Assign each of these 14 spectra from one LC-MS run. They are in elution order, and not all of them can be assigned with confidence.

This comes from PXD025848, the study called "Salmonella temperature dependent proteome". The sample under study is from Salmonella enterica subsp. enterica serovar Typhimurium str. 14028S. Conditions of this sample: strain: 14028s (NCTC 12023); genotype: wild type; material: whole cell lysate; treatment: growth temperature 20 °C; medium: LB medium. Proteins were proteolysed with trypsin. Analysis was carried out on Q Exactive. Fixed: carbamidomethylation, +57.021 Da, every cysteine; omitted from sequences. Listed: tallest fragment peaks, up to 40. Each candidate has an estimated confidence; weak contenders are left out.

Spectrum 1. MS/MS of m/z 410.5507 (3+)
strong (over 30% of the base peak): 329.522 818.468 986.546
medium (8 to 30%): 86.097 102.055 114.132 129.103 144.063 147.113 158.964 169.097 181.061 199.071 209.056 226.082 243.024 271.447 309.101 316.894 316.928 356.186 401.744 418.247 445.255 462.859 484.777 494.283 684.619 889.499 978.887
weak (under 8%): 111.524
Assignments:
y1 147.113
y7 818.468
y8 889.499
y8^2 445.255
y9 986.546
y9^3 329.522
y1-H2O 129.103
y9-H2O^2 484.777
b2-H2O 226.082
a1 102.055
PA internal 169.097
L/I immonium 86.097
Putative peptide: ENPATAKEIEK
Conf.: favoured

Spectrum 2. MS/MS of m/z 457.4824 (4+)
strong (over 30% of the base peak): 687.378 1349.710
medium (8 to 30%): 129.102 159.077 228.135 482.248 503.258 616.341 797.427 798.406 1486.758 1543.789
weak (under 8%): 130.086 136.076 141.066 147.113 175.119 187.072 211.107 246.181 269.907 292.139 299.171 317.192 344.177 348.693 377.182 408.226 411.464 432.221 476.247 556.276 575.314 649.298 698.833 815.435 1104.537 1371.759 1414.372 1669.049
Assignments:
y1 147.113
y2 246.181
y12 1349.710
y13 1486.758
y14 1543.789
b2 187.072
y1-H2O 129.102
y1-NH3 130.086
a2 159.077
PGH internal 292.139
Y immonium 136.076
Putative peptide: GEPGHPDAEARTTYVVK
Conf.: probable
Probably co-isolated: VQALADAAR/2 at m/z 457.76, with y1 175.119, b2 228.135, b3 299.171, y3 317.192, y4 432.221, y5 503.258, y6 616.341, y7 687.378, y8 815.435

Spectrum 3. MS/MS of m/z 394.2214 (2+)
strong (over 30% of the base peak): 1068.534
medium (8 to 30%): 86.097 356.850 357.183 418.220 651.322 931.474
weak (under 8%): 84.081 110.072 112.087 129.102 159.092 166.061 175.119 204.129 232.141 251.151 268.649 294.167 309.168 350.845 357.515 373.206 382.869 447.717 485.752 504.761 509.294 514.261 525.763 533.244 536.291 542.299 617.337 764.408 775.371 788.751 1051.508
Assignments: nothing assigned
Putative peptide: unassigned
Part of the spectrum fits: IHRLEDWGR/3 at m/z 394.54, with y1 175.119, y2 232.141, b2 251.151, y3 418.220, y4 533.244, b6 764.408, y6 775.371, y7 931.474, y8 1068.534

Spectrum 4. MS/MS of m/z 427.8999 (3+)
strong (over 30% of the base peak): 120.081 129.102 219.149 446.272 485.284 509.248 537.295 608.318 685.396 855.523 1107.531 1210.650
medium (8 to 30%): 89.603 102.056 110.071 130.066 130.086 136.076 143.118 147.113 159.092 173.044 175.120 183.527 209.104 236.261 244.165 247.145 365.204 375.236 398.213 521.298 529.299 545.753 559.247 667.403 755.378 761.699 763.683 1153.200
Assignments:
y1 175.120
y3 375.236
y4 446.272
y9^2 537.295
y10 1210.650
b2 209.104
b3 365.204
b5 521.298
E immonium 102.056
H immonium 110.071
W immonium 159.092
Putative peptide: AHRVGEWASLR
Conf.: probable

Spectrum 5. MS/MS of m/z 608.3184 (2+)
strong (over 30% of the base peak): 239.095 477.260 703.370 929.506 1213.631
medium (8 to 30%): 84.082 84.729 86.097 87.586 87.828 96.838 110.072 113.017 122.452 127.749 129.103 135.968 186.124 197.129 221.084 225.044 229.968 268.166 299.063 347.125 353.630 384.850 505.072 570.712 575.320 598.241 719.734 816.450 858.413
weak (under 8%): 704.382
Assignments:
y6 703.370
b2 186.124
K-NH3 immonium 84.082
Putative peptide: KGETPPRMSGR
Conf.: uncertain

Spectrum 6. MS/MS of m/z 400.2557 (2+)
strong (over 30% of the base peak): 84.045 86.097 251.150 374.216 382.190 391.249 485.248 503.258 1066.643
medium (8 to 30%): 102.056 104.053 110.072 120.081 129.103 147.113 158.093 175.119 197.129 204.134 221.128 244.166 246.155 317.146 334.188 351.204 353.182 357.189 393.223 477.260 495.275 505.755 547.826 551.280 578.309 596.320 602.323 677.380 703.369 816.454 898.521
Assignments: nothing assigned
Putative peptide: no reliable match
Part of the spectrum fits: MLHLTVEQAR/3 at m/z 399.89, with y1 175.119, y2 246.155, y3 374.216, b3 382.190, b4 495.275, y4 503.258, b5 596.320, y5 602.323, y6 703.369, y7 816.454

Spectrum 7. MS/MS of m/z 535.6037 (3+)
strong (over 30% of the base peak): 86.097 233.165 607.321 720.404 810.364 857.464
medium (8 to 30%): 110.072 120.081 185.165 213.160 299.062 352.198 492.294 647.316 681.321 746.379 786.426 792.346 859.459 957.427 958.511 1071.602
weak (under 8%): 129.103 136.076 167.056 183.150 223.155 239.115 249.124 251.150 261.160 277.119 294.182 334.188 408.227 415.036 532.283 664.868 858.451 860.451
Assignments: nothing assigned
Putative peptide: unidentified
Part of the spectrum fits: LTHIDFVRA/2 at m/z 536.30, with b3 352.198, y4 492.294, y5 607.321, y6 720.404, y7 857.464, y8 958.511

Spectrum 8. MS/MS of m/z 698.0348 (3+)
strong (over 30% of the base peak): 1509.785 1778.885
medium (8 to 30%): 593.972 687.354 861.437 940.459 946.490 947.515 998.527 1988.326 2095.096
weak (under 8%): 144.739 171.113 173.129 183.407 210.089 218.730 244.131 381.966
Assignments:
y12 1509.785
y14^2 861.437
y15 1778.885
y16^2 946.490
a2 173.129
IG internal 171.113
Putative peptide: SLIGPDGEQYKLPRSEFR
Conf.: uncertain

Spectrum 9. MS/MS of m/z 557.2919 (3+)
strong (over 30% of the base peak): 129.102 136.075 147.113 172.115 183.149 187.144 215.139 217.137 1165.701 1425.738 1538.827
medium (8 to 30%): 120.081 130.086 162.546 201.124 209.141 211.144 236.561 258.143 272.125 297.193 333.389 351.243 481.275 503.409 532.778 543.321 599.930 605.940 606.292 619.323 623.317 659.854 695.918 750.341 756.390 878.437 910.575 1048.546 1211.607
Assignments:
y1 147.113
y6 750.341
y7 878.437
y9 1048.546
y10 1211.607
y12 1425.738
y13 1538.827
y1-H2O 129.102
y1-NH3 130.086
a2 217.137
IT-CO internal 187.144
IT internal 215.139
Y immonium 136.075
Putative peptide: MITLYGIKNCDTIK
Conf.: probable

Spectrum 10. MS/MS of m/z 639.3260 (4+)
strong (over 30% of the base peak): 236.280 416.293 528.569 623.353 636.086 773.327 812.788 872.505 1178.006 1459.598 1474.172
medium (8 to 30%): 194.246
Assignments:
y3 416.293
y7 872.505
y10^2 623.353
Putative peptide: NSTAMLTTFNEVNMKPIMDLRK
Conf.: uncertain

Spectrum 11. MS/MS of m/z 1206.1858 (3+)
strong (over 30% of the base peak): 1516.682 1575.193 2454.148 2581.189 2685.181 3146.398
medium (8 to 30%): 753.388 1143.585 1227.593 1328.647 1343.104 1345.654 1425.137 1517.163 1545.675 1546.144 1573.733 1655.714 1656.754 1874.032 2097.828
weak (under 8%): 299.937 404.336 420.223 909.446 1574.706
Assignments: nothing assigned
Putative peptide: not identified

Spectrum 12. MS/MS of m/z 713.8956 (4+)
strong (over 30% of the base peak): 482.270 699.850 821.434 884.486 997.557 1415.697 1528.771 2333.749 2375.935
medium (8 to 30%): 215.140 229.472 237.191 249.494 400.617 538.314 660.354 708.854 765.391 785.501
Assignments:
y4 482.270
y8 884.486
y9 997.557
b2 215.140
Putative peptide: TLPGVFSRDGLDVGSQLLLSTLTPHTK
Conf.: uncertain

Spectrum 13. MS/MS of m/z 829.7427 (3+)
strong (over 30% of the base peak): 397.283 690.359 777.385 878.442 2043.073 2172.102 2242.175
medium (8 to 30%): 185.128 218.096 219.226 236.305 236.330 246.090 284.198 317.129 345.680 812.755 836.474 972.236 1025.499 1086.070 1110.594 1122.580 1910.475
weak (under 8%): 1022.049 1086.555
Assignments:
y6 690.359
y6^2 345.680
y7 777.385
y8 878.442
y9 1025.499
b2 185.128
b3 284.198
b4 397.283
Putative peptide: IAVLITDEFEDSEFTSPAAEFR
Conf.: probable

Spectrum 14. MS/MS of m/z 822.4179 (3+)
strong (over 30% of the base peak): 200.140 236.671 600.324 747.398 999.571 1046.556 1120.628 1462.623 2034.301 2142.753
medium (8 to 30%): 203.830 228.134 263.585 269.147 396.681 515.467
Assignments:
y7 747.398
y10 1046.556
b5 600.324
Putative peptide: MQQLVSEFQNTLDALDSVIASR
Conf.: uncertain